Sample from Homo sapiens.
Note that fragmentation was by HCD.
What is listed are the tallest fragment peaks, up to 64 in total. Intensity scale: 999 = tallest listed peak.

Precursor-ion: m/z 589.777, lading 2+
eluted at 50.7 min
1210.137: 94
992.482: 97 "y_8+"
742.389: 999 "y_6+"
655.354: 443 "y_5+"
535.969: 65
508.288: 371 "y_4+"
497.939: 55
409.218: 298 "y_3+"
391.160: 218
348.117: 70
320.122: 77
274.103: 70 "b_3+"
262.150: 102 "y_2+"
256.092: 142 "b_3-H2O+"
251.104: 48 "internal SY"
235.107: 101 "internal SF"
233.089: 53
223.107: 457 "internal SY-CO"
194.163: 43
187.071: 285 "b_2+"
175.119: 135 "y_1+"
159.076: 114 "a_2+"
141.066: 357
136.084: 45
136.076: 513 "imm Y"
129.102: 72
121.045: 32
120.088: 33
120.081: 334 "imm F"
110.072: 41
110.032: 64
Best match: ADSYSFVFSR - high, 99%
Mods: none | Formula: C54H75N13O17 | Explained intensity: 77% | Source protein: Retinol-binding protein 4 (RBP4, P02753) | Species: Homo sapiens | Measured neutral mass: 1177.539 Da | Residues whose order the peaks leave open: A1-D2